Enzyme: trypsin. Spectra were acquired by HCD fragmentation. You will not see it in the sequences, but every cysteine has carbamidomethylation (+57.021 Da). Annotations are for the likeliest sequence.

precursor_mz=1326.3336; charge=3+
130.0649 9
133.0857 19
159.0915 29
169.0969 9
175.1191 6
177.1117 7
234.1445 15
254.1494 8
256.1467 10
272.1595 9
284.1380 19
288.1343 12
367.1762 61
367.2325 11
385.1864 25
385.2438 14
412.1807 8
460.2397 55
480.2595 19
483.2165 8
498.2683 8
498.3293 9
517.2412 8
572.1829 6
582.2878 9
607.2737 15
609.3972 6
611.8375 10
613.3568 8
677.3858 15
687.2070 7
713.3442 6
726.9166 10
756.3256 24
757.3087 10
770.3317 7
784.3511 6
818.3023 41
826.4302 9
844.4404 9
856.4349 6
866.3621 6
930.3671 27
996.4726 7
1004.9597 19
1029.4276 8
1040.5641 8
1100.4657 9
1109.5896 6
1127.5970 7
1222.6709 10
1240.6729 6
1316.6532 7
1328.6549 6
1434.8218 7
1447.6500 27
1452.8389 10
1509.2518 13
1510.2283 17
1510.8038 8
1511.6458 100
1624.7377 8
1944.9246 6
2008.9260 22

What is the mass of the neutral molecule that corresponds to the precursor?
Taking the proton mass 1.00728 off the m/z and then multiplying by 3 gives 3975.979 Da.

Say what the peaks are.
imm(W)	159.0915
int PA	169.0969
y2	234.1445
b3-H2O	254.1494
b3	272.1595
int PW	284.1380
int WT	288.1343
int PWT-H2O	367.1762
b4-H2O	367.2325
int PWT	385.1864
b4	385.2438
int PANE	412.1807
y4	460.2397
int PANEA	483.2165
int PWTI	498.2683
b5	498.3293
int WTTQ	517.2412
int PANEAV	582.2878
y5	607.2737
int PVSILV	609.3972
b6	613.3568
y13^2+	756.3256
y6	770.3317
b9-H2O	826.4302
b9	844.4404
y7	930.3671
y17^2+	1004.9597
y8	1029.4276
b11	1040.5641
y9	1100.4657
b12-H2O	1109.5896
b12	1127.5970
b13-H2O	1222.6709
b13	1240.6729
b15-H2O	1434.8218
y13-CH4SO	1447.6500
b15	1452.8389
y26-NH3^2+	1510.2283
y13	1511.6458
y14	1624.7377
y17-CH4SO	1944.9246
y17	2008.9260

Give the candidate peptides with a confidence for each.
LASLIDGSSPVSILVWTTQPWTIPANEAVCYM[+15.9949]PESK
Probability correct: 99%
Other possibilities: -

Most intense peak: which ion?
At m/z 1511.6458: y13, corresponding to the last 13 residues (PANEAVCYMPESK), charge 1+.

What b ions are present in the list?
b3, b4, b5, b6, b9, b11, b12, b13 and b15.

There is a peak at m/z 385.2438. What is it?
For m/z 385.2438, the assignment is b4: the first 4 residues (LASL), charge 1+.

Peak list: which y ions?
y2, y4, y5, y6, y7, y8, y9, y13, y14 and y17.